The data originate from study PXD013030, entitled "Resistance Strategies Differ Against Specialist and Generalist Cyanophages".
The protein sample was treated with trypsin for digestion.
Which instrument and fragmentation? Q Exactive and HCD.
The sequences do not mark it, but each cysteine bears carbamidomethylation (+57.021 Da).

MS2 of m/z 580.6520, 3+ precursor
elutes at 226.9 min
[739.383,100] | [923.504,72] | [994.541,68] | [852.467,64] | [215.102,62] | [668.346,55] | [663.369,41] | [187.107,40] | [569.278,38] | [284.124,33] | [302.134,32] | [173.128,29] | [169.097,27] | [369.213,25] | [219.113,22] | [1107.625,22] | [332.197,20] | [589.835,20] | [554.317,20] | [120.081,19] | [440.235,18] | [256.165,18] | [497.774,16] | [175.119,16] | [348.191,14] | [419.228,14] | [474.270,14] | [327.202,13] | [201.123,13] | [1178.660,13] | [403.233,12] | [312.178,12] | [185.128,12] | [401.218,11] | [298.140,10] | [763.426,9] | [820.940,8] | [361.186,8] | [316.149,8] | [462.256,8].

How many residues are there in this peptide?
Number of residues: 16.

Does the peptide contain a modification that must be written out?
None to report.

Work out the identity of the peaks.
175.119 -> y1; 312.178 -> y2; 440.235 -> y3; 569.278 -> y4; 668.346 -> y5; 739.383 -> y6; 852.467 -> y7; 923.504 -> y8; 462.256 -> y8++; 994.541 -> y9; 497.774 -> y9++; 1107.625 -> y10; 554.317 -> y10++; 1178.660 -> y11; 589.835 -> y11++; 663.369 -> y12++; 763.426 -> y14++; 820.940 -> y15++; 215.102 -> b2; 302.134 -> b3; 361.186 -> y6-H2O++; 284.124 -> b3-H2O; 187.107 -> a2; 173.128 -> internal SI-CO; 185.128 -> internal AL; 201.123 -> internal SI; 219.113 -> internal FA; 256.165 -> internal ALA; 298.140 -> internal DSI-H2O; 316.149 -> internal DSI; 327.202 -> internal ALAA; 332.197 -> internal IFA; 348.191 -> internal SIF; 403.233 -> internal FALA; 419.228 -> internal SIFA; 120.081 -> immonium F

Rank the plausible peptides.
VDSIFALAALAVEQHR
Chance of being right: 99%